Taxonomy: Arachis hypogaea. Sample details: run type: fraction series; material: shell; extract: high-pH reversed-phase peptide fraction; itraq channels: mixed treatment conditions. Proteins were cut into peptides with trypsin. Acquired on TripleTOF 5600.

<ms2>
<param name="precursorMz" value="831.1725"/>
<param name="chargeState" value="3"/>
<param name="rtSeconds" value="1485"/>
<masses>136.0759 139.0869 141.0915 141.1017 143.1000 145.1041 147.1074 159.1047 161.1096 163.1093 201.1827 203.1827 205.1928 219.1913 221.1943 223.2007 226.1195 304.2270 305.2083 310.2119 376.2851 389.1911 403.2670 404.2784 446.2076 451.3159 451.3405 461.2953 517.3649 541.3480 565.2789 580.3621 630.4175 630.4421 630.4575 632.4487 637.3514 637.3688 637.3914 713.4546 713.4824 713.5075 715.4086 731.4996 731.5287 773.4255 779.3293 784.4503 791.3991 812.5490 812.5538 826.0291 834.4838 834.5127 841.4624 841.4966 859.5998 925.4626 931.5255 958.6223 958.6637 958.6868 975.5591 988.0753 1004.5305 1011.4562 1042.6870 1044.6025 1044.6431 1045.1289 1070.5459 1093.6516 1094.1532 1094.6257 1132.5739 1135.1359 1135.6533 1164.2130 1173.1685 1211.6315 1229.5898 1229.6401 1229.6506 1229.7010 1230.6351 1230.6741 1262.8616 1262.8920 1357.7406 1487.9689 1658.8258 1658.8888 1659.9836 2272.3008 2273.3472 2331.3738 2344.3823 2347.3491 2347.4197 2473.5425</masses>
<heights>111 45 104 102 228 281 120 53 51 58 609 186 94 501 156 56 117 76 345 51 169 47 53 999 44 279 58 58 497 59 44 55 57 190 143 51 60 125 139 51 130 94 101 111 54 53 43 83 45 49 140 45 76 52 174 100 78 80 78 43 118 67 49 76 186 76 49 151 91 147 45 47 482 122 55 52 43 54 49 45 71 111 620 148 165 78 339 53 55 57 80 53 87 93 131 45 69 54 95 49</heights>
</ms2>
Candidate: [iTRAQ8plex]-VILTVK[iTRAQ8plex]PQYGFGEK[iTRAQ8plex]
Conf.: confident
Other candidates: n/a
Mods: an iTRAQ 8-plex tag on the N-terminus, an iTRAQ 8-plex tag on K6 and an iTRAQ 8-plex tag on K14
Formula: C96[13C]21H191N26[15N]3O29
Intensity explained: 38%
Bonds covered: 12 of 13
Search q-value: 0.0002
Neutral mass: 2490.496 Da
Peak assignments:
b1: 404.2784
y8: 1229.6506
b2: 517.3649
b6: 1262.8616
y1: 451.3159
b3: 630.4421
y6: 1004.5305
y5: 841.4624
a1: 376.2851
y13 2+: 1044.6025
b5-H2O: 812.5538
y3: 637.3914
b4-H2O: 713.4824
imm. Y: 136.0759
b4: 731.4996
y4: 784.4503
y11 2+: 931.5255
y12 2+: 988.0753
b8: 1487.9689
y2: 580.3621
y7: 1132.5739
b9 2+: 826.0291
y8-H2O: 1211.6315